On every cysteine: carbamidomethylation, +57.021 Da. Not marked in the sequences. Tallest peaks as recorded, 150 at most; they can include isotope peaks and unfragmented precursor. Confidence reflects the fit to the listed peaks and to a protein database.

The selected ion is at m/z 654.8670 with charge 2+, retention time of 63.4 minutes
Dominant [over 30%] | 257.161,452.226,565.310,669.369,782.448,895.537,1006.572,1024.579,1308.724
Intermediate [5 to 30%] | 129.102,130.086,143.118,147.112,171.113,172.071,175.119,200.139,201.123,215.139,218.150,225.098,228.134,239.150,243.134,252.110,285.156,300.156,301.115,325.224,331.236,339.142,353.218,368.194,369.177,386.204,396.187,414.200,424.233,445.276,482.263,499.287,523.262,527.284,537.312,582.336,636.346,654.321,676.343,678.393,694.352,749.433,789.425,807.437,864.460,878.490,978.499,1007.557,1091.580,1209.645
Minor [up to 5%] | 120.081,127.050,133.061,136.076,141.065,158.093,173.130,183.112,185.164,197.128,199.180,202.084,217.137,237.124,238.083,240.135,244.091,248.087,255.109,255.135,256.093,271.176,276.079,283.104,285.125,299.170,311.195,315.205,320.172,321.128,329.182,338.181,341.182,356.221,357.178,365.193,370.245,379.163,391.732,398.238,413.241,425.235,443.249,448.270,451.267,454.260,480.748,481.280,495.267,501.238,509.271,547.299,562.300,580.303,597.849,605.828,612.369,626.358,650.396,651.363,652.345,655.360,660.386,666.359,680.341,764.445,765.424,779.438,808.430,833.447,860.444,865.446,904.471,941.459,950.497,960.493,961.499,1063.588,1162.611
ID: GGGIELISHNIAK [0.99]
Modifications: none
Formula: C57H97N17O18
Share of listed intensity explained: 76%
Backbone bonds with an ion: 12 of 12
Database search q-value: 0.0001
Observed mass: 1307.719 Da
Fragment matches: 147.112 y1+ | 218.150 y2+ | 331.236 y3+ | 445.276 y4+ | 582.336 y5+ | 669.369 y6+ | 782.448 y7+ | 391.732 y7++ | 895.537 y8+ | 448.270 y8++ | 1024.579 y9+ | 597.849 y11++ | 626.358 y12++ | 172.071 b3+ | 285.156 b4+ | 414.200 b5+ | 527.284 b6+ | 864.460 b9+ | 978.499 b10+ | 1091.580 b11+ | 1162.611 b12+ | 129.102 y1-H2O+ | 130.086 y1-NH3+ | 200.139 y2-H2O+ | 201.123 y2-NH3+ | 565.310 y5-NH3+ | 651.363 y6-H2O+ | 652.345 y6-NH3+ | 764.445 y7-H2O+ | 765.424 y7-NH3+ | 1006.572 y9-H2O+ | 1007.557 y9-NH3+ | 396.187 b5-H2O+ | 509.271 b6-H2O+ | 960.493 b10-H2O+ | 480.748 b10-H2O++ | 257.161 a4+ | 386.204 a5+ | 499.287 a6+ | 1063.588 a11+ | 1308.724 parent+ | 143.118 int(GI-CO) | 171.113 int(GI) | 215.139 int(IE-CO) | 225.098 int(SH) | 228.134 int(NI) | 243.134 int(IE) | 252.110 int(HN) | 299.170 int(NIA) | 300.156 int(GIE) | 320.172 int(ISH-H2O) | 321.128 int(SHN-H2O) | 338.181 int(ISH) | 339.142 int(SHN) | 356.221 int(IEL) | 357.178 int(GGIE) | 365.193 int(HNI) | 413.241 int(GIEL) | 443.249 int(ELIS) | 451.267 int(LISH) | 452.226 int(ISHN) | 961.499 b10-H2O+ isotope

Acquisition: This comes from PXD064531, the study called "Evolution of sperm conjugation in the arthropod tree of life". The protease used was trypsin. Data acquired on Orbitrap Fusion Lumos.